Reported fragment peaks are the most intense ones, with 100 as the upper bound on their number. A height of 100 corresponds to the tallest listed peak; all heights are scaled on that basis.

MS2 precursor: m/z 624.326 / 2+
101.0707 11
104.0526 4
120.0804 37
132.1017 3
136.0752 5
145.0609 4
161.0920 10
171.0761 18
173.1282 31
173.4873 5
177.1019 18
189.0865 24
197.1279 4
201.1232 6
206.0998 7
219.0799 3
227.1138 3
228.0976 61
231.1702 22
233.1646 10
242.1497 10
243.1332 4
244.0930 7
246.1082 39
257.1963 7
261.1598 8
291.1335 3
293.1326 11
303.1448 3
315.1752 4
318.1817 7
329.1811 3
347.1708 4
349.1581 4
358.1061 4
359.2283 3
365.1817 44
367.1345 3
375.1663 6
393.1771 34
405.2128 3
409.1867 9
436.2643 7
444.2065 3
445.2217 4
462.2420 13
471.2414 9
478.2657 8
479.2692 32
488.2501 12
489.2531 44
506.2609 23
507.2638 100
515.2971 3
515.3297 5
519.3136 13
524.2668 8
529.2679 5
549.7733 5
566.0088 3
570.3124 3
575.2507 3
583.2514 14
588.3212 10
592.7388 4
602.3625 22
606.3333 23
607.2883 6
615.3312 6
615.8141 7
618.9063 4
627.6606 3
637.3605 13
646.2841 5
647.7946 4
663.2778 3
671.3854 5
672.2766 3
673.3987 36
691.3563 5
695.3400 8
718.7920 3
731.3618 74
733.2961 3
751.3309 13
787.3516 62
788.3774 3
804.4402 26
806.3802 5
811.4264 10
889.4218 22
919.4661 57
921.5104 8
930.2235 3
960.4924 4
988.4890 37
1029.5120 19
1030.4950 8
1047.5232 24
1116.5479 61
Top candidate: SLQDMASRVQL
Posterior probability: 99%
Close rivals: none found
Elemental formula: C51H90N16O18S
Cleavages seen: 9 of 10
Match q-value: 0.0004
Protein match: COP9 signalosome complex subunit 3 (COPS3, Q9UNS2)
Fragment assignments: {"101.0707": "imm. Q", "104.0526": "imm. M", "132.1017": "y1", "173.1282": "a2", "201.1232": "b2", "242.1497": "y2-H2O", "243.1332": "y2-NH3", "315.1752": "int ASR", "329.1811": "b3", "359.2283": "y3", "444.2065": "b4", "515.3297": "y4", "524.2668": "y9(2+)", "549.7733": "b10-H2O(2+)", "575.2507": "b5", "602.3625": "y5", "615.8141": "precursor-NH3(2+)", "646.2841": "b6", "673.3987": "y6", "804.4402": "y7", "889.4218": "b8", "919.4661": "y8", "960.4924": "a9", "988.4890": "b9", "1029.5120": "y9-H2O", "1030.4950": "y9-NH3", "1047.5232": "y9", "1116.5479": "b10"}

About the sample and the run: Origin (species): Homo sapiens. Experimental condition: run type: fraction series; strain: SK-N-MC expressing HLA-A*02:01; material: cells; health: Ewing sarcoma; treatment: untreated; extract: HLA class I peptides (bb7.2 immunoprecipitation); fraction: 2. Enzyme: none (no digestion step). Tandem mass spectra were obtained on Orbitrap Fusion.